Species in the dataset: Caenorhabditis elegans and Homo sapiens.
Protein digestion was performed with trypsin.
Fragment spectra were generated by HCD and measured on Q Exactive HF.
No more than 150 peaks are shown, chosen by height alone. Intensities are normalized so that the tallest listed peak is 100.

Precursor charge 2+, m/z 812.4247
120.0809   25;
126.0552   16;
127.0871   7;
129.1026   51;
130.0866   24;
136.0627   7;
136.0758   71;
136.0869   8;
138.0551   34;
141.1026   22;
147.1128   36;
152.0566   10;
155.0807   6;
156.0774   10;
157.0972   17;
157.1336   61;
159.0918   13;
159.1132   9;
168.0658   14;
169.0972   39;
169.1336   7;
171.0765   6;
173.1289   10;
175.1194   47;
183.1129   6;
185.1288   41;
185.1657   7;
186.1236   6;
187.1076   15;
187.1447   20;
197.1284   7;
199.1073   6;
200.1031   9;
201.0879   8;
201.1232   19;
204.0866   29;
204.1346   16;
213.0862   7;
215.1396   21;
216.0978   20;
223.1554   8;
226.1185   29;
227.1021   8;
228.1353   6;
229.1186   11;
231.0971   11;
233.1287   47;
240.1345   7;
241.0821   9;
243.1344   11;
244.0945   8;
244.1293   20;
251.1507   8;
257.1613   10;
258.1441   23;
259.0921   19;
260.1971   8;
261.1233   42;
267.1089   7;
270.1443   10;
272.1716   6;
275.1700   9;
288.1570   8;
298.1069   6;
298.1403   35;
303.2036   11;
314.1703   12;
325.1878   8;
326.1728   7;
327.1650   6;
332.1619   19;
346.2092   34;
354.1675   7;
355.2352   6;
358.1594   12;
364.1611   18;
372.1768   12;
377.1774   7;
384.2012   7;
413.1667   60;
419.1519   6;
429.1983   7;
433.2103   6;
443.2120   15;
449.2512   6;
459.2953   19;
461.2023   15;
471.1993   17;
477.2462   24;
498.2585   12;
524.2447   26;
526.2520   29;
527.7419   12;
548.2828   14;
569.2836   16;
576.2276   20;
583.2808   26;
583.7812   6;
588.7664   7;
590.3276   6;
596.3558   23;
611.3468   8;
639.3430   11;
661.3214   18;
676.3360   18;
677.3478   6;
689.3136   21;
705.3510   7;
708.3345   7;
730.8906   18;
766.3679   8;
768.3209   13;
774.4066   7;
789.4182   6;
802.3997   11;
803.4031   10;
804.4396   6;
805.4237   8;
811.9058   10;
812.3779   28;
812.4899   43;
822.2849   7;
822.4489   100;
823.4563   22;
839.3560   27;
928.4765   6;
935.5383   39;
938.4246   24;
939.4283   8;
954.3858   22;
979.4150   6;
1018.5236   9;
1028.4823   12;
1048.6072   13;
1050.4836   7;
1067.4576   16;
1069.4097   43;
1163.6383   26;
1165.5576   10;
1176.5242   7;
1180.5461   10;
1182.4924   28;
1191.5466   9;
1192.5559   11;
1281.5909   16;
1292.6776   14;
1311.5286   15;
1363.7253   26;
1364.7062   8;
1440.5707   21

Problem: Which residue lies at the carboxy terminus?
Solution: Lysine, i.e. K.

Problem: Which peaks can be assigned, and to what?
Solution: 147.1128 y1, 275.1700 y2, 346.2092 y3, 459.2953 y4, 596.3558 y5, 822.4489 y7, 935.5383 y8, 1048.6072 y9, 1163.6383 y10, 1292.6776 y11, 1363.7253 y12, 730.8906 y13^2+, 261.1233 b2, 332.1619 b3, 461.2023 b4, 576.2276 b5, 689.3136 b6, 802.3997 b7, 1028.4823 b9, 1165.5576 b10, 583.2808 b10^2+, 129.1026 y1-18, 130.0866 y1-17, 257.1613 y2-18, 258.1441 y2-17, 804.4396 y7-18, 805.4237 y7-17, 233.1287 a2, 433.2103 a4, 661.3214 a6, 774.4066 a7, 298.1403 int. PAE, 358.1594 int. EDI, 364.1611 int. PEH, 413.1667 int. PAED, 429.1983 int. AEDI, 477.2462 int. LPEH, 526.2520 int. PAEDI, 548.2828 int. PEHIA, 136.0758 imm Y, 583.7812 b10^2+ 13C, 803.4031 b7 13C, 823.4563 y7 13C

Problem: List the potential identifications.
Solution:
- YPAEDILPEHIAQK	confident, 99%

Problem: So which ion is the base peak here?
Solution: At m/z 822.4489 the ion is y7, which denotes the last 7 residues (PEHIAQK), charge 1+.